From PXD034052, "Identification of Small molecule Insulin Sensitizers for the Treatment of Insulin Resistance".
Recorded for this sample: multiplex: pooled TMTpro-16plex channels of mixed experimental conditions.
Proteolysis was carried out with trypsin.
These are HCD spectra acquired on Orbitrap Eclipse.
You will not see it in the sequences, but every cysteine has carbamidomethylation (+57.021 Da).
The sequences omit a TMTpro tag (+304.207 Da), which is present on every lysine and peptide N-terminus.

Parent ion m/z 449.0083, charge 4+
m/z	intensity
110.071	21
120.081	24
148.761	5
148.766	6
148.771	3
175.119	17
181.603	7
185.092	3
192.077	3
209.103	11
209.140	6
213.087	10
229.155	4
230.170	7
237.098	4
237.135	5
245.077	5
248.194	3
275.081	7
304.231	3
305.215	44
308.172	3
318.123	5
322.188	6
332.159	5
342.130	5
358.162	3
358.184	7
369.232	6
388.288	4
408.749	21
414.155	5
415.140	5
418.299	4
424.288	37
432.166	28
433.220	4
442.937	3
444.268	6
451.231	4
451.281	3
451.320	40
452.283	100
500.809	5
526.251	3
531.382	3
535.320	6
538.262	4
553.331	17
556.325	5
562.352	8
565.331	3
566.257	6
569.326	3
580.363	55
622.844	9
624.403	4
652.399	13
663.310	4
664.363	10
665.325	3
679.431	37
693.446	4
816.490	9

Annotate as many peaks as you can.
110.071 → H immonium
120.081 → F immonium
185.092 → PD-CO internal
209.103 → AH internal
209.140 → HV-CO internal
213.087 → PD internal
237.135 → HV internal
245.077 → DE internal
305.215 → whole tag
308.172 → AHV internal
322.188 → LAH internal
342.130 → PDE internal
358.162 → DEL internal
408.749 → y4(2+)
424.288 → a1
444.268 → y5(2+)
451.231 → ELAH internal
451.320 → y1
452.283 → b1
500.809 → y6(2+)
526.251 → PDELA internal
556.325 → y7-H2O(2+)
562.352 → y2-H2O
565.331 → y7(2+)
580.363 → y2
622.844 → y8(2+)
663.310 → PDELAH internal
664.363 → b3
679.431 → y3
816.490 → y4

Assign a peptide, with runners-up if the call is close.
FPDELAHVEK [0.99]